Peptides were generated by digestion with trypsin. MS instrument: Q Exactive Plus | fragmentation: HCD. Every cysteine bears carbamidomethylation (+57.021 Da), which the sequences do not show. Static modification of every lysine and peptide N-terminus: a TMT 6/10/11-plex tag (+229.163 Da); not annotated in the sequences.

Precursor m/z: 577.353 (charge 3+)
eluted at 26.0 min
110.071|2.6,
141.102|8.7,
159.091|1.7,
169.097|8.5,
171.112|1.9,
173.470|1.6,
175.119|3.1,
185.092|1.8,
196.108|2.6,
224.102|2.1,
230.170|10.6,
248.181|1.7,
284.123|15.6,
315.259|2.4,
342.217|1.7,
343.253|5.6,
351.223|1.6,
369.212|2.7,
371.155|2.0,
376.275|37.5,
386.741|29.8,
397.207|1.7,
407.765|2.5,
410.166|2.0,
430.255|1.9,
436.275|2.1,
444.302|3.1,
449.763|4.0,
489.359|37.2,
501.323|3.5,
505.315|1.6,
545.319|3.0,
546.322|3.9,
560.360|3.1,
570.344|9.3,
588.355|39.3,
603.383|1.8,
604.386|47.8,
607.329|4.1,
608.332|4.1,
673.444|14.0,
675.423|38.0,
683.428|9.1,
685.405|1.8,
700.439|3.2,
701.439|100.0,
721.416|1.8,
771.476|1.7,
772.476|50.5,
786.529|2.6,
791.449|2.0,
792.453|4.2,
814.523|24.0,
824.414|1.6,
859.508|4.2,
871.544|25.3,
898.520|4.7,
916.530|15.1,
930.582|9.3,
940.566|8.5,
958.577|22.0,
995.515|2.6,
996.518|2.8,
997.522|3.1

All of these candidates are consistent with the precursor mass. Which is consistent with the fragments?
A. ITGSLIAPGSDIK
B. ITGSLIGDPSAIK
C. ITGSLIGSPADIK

(C)
Matches among the b and y ions: 10 for A, 12 for B and 17 for C.

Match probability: 0.99
Peaks accounted for: int(PA-28) at 141.10, int(PA) at 169.10, int(IG) at 171.11, int(SP) at 185.09, cleaved tag at 230.17, int(PAD) at 284.12, a1 at 315.26, b1 at 343.25, int(SPAD) at 371.16, y1 at 376.28, y5^2 at 386.74, int(PADI) at 397.21, y6^2 at 430.26, b2 at 444.30, y7-18^2 at 449.76, y2 at 489.36, b3 at 501.32, a4 at 560.36, b4-18 at 570.34, b4 at 588.36, y3 at 604.39, a5 at 673.44, y4 at 675.42, b5-18 at 683.43, b5 at 701.44, y5 at 772.48, a6 at 786.53, b6 at 814.52, y6 at 859.51, b7 at 871.54, y7-18 at 898.52, y7 at 916.53, a8 at 930.58, b8-18 at 940.57, b8 at 958.58